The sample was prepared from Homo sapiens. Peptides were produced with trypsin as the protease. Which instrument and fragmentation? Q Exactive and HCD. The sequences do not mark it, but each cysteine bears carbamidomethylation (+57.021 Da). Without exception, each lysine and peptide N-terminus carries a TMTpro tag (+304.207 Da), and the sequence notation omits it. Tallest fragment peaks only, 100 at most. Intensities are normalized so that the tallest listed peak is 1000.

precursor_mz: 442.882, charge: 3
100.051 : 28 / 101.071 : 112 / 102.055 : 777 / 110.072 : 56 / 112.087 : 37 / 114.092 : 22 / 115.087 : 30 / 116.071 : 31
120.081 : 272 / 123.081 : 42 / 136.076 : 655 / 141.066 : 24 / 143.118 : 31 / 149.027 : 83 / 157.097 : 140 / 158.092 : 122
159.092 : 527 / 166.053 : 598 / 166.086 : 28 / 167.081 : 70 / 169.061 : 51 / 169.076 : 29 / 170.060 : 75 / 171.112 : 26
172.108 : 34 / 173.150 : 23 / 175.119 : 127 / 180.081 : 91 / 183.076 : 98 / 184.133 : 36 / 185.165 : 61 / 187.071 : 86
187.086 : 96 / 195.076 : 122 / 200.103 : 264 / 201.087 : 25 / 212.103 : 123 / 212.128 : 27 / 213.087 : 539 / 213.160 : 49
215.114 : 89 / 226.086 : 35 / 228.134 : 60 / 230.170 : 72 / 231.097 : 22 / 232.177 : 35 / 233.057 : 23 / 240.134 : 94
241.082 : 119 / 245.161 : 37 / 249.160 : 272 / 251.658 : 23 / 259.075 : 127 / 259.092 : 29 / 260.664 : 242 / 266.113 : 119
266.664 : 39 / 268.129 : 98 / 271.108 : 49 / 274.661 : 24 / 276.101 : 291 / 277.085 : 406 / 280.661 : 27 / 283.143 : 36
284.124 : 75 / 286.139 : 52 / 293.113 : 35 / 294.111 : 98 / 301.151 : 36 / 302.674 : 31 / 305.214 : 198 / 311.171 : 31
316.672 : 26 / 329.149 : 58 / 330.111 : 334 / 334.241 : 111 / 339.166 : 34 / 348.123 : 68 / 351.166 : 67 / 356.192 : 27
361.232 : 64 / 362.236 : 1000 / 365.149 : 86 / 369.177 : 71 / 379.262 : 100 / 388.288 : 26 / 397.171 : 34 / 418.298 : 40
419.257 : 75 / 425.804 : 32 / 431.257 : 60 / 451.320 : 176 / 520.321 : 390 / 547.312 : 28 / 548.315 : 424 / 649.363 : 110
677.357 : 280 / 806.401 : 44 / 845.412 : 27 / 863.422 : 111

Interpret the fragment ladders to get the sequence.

Taking the precursor at m/z 442.882 with its charge of 3+, we get a neutral mass of 1325.624 Da.

The y series is read from the C-terminus and starts from water plus a proton (19.018):
y1 166.053: +147.035 = M(+15.99)
y2 294.111: +128.058 = Q
y3 365.149: +71.038 = A
MH+ minus the last y ion: 961.48 = an unassigned stretch

Reading from the N-terminal end, the b series starts at a proton (1.007):
b1 362.236: +361.229 = G with the terminal +304.21
b2 548.315: +186.079 = W
b3 677.357: +129.042 = E
b4 806.401: +129.044 = E
b5 863.422: +57.021 = G

Across the two ladders, b 863.422 to the complement of y 365.149: 99.07 = V

With a calculated mass of 1325.625 Da, GWEEGVAQM[Oxidation] is the matched peptide.

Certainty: almost certain, 99%
What each peak is: 166.053 y1 | 294.111 y2 | 365.149 y3 | 362.236 b1 | 548.315 b2 | 677.357 b3 | 806.401 b4 | 863.422 b5 | 276.101 y2-H2O | 277.085 y2-NH3 | 301.151 y3-CH4SO | 348.123 y3-NH3 | 845.412 b5-H2O | 334.241 a1 | 520.321 a2 | 649.363 a3 | 228.134 int. GVA | 268.129 int. EGV-H2O | 286.139 int. EGV | 356.192 int. GVAQ | 101.071 immonium Q | 102.055 immonium E | 159.092 immonium W | 305.214 cleaved tag